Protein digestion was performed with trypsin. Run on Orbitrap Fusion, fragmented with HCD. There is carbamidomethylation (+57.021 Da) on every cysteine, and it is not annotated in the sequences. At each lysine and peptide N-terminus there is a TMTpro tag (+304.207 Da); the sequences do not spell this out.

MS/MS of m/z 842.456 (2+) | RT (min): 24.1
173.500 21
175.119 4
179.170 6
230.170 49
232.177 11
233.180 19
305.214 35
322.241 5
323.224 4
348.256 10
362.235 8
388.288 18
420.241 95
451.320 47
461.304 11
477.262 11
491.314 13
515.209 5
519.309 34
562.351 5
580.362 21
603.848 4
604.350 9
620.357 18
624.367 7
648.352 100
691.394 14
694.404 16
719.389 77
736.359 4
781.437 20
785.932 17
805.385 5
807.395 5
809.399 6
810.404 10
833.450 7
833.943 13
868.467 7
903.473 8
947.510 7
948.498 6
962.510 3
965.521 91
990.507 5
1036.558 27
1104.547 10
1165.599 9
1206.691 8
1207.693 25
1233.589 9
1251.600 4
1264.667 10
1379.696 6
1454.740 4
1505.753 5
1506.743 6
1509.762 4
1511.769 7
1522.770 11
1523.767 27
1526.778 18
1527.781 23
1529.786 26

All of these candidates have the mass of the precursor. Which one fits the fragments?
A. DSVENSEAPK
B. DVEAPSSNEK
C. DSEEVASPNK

B, which is DVEAPSSNEK. b and y ions matched in the spectrum: 4 for A, 17 for B and 4 for C.

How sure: 0.99
Annotated peaks: whole tag (305.214), b(1)+ (420.241), y(1)+ (451.320), a(2)+ (491.314), internal PSSNE (515.209), b(2)+ (519.309), y(2)-H2O+ (562.351), y(2)+ (580.362), a(3)+ (620.357), b(3)+ (648.352), a(4)+ (691.394), y(3)+ (694.404), b(4)+ (719.389), y(4)+ (781.437), precursor-H2O++ (833.450), precursor-NH3++ (833.943), y(5)+ (868.467), b(6)+ (903.473), y(6)-H2O+ (947.510), y(6)-NH3+ (948.498), a(7)+ (962.510), y(6)+ (965.521), b(7)+ (990.507), y(7)+ (1036.558), b(8)+ (1104.547), y(8)+ (1165.599), b(9)+ (1233.589), y(9)+ (1264.667)